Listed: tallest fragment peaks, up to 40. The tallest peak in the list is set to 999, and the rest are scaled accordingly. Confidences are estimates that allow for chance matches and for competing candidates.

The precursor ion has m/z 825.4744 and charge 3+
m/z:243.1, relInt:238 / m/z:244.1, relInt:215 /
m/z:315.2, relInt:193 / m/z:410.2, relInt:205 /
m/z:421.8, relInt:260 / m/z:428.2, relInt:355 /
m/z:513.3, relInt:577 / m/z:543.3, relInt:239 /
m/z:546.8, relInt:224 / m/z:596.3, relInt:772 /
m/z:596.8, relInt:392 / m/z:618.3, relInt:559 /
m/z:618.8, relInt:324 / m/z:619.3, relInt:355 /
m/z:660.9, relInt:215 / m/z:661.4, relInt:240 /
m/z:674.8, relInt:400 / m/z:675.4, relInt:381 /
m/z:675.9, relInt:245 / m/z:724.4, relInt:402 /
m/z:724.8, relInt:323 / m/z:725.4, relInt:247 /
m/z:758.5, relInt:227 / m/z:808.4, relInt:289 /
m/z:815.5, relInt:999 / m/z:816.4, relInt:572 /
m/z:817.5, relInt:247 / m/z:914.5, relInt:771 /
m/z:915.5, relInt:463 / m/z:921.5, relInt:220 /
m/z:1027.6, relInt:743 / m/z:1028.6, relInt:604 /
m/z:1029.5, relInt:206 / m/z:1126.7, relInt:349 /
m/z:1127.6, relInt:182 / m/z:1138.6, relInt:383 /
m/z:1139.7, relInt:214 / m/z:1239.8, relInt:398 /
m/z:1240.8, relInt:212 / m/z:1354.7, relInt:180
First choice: DAKLDKAQIHDLVLVGGSTRIPK
Confidence: 0.99
PTMs: none | Molecular formula: C109H188N32O33 | Monoisotopic mass: 2473.4017 Da | Protein: Heat shock 70 kDa protein 1A (HSPA1A, P0DMV8) | Protein positions: 323-345 | Taxon: Homo sapiens | Residues the ladder does not order: D1-K3, K6-H10, G17-T19, R20-I21, P22-K23
Fragment ions: 244.1 -> y2, 315.2 -> b3, 410.2 -> b4-H2O, 428.2 -> b4, 513.3 -> y4, 543.3 -> b5, 618.3 -> b11++, 674.8 -> b12++, 724.8 -> b13++, 758.5 -> y7, 815.5 -> y8, 816.4 -> y8 isotope, 914.5 -> y9, 915.5 -> y9 isotope, 1027.6 -> y10, 1028.6 -> y10 isotope, 1126.7 -> y11, 1127.6 -> y11 isotope, 1239.8 -> y12, 1240.8 -> y12 isotope, 1354.7 -> y13

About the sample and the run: The sample was prepared from Homo sapiens. Recorded for this sample: strain: HEK293A; material: cells; genotype: co-transfected NTD-RRP1B and CTD-PP1g split TurboID; treatment: biotin labeling; time: 4 h biotin labeling; extract: streptavidin affinity purification, on-bead digestion. Enzyme used for proteolysis: trypsin. The instrument was LTQ Orbitrap, and the fragmentation method was HCD. Fragments were measured at unit resolution, so match them within 0.5 m/z.